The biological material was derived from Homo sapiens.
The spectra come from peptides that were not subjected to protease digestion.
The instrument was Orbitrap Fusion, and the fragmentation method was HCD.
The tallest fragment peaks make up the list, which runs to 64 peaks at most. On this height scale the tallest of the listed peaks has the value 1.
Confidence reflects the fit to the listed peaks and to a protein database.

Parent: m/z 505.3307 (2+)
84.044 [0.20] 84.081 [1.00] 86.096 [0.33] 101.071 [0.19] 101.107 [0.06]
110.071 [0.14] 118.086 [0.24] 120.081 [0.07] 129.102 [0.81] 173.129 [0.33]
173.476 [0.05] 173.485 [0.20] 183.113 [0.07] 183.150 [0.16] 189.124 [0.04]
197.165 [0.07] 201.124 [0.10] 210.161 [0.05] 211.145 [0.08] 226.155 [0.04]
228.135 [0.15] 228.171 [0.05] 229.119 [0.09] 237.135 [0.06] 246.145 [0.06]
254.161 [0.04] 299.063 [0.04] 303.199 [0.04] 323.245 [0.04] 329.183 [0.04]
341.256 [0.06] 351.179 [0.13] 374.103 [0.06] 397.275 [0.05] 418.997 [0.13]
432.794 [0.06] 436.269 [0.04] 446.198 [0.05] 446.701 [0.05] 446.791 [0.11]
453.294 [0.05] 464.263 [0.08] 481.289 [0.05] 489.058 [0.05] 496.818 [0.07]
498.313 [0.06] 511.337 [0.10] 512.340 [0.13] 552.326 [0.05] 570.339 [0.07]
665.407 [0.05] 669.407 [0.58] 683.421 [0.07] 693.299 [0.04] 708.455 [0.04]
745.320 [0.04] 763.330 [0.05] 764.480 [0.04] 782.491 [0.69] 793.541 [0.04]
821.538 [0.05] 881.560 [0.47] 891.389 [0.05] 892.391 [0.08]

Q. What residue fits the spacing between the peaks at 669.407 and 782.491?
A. The difference is 113.084, which corresponds to leucine or isoleucine (L/I), residue mass 113.084.

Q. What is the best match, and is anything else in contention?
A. KVLPRNIAV (confidence 0.99)

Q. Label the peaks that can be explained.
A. 84.081 imm. K-NH3 | 86.096 imm. L/I | 101.107 a1 | 118.086 y1 | 189.124 y2 | 210.161 b2-H2O | 211.145 b2-NH3 | 228.171 b2 | 323.245 b3-H2O | 341.256 b3 | 446.791 b8^2 | 481.289 internal LPRN | 496.818 precursor-NH3^2 | 552.326 internal PRNIA | 669.407 y6 | 708.455 b6 | 782.491 y7 | 793.541 a7 | 821.538 b7 | 881.560 y8

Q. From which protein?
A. Indoleamine 2,3-dioxygenase 1 (IDO1, P14902), residues 101 to 109.

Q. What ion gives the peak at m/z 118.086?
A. For m/z 118.086, the assignment is y1: the last residue (V), charge 1+.

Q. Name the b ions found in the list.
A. b2, b3, b6, b7 and b8.

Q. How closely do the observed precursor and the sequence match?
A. m/z (calc) = 505.3295; error = +2.4 ppm.